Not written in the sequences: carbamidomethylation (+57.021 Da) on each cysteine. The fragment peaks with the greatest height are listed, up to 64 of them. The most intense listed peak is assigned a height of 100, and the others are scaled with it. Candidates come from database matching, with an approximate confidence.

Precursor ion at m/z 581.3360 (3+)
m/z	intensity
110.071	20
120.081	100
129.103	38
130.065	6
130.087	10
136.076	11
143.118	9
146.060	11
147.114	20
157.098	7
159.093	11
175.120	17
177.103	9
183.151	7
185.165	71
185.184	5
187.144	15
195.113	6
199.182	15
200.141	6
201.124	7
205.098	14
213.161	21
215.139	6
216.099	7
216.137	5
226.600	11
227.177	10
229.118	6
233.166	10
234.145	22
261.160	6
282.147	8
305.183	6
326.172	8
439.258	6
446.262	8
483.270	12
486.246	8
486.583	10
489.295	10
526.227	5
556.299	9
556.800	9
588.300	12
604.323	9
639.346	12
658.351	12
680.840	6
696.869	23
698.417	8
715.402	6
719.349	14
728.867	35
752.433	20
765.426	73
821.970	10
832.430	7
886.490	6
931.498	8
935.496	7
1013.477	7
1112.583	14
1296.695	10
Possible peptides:
1. VITLCLRPLEELASK (confidence 99%)
Modifications: only the fixed ones | Chemical formula: C77H136N20O23S | Calculated mass: 1740.9808 Da | Mass error: +3.1 ppm | Intensity explained: 33% | Cleavages seen: 7 of 14 | Order not shown by the fragments: T3-L4, C5-R7, P8-L12
Identified fragments:
- y1 +K, 147.114
- y2 +S, 234.145
- y3 +A, 305.183
- y8, 886.490
- y11(2+) +CLR, 658.351
- y13(2+) +TL, 765.426
- y14(2+) +I, 821.970
- b2 +VI, 213.161
- y1-H2O, 129.103
- y1-NH3, 130.087
- y2-H2O, 216.137
- y4-NH3(2+), 201.124
- a2, 185.165

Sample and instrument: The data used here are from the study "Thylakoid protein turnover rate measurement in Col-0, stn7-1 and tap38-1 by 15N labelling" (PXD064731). The sample is from Arabidopsis thaliana. Recorded for this sample: strain: Col-0; genotype: wild type; treatment: 15N metabolic labelling. Protease used: trypsin. The instrument in this experiment was Orbitrap Exploris 240; ions were fragmented by HCD.